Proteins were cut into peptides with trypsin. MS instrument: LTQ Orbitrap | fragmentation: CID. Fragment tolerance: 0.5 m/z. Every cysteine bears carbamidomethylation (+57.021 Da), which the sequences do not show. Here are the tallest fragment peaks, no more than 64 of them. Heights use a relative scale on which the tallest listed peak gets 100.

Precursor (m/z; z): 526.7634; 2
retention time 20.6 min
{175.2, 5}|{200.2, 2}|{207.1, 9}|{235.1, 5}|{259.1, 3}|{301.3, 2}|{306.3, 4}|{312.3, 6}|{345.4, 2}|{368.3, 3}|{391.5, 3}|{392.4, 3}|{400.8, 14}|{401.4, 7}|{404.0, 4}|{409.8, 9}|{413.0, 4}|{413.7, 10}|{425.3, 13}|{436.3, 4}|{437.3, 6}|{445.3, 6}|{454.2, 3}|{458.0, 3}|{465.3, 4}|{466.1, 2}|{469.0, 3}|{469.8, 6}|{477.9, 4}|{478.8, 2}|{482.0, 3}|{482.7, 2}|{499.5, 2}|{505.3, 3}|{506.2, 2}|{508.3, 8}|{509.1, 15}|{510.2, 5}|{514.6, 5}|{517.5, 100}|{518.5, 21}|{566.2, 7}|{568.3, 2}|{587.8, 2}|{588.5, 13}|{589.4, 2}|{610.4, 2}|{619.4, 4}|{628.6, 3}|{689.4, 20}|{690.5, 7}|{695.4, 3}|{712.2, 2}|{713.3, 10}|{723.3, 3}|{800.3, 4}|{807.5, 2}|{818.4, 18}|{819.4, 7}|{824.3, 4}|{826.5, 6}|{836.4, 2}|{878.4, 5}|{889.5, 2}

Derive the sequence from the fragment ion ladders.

The precursor, m/z 526.7634 with charge state 2+, has neutral mass 1051.512 Da.

The y ions, taken from the C-terminus, build up from water plus a proton (19.018):
y1 175.2: +156.2 = R
y2 312.3: +137.1 = H
y3 425.3: +113.0 = L/I
y4 588.5: +163.2 = Y
y5 689.4: +100.9 = T
y6 818.4: +129.0 = E
y7 889.5: +71.1 = A
From the last y ion to the whole peptide (MH+): 163.0 = Y

The b series goes from the N-terminus, and its starting value is a proton (1.007):
b2 235.1: +234.1 = possibly A + Y, or F + S, or H + P, or M(+15.99) + S
b4 465.3: +230.2 = possibly D + D, or E + T, or M + V
b? 878.4: +413.1 = a stretch of undetermined residues
MH+ - H2O - last b ion: 156.1 = R

Matched peptide: YAETYLHR. Calculated mass: 1051.509 Da. The steps do not tell L from I, so the letters chosen there are not shown by the ladders.

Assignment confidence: confident, 99%
Peak annotations: y1 = 175.2; a2 = 207.1; b2 = 235.1; y2 = 312.3; y6-18^2+ = 400.8; y6^2+ = 409.8; y3 = 425.3; b4 = 465.3; prec-18^2+ = 517.5; y4 = 588.5; y4 iso1 = 589.4; b5-18 = 610.4; y5 = 689.4; y5 iso1 = 690.5; a6 = 713.3; b6-18 = 723.3; y6-18 = 800.3; y6 = 818.4; y6 iso1 = 819.4; b7 = 878.4; y7 = 889.5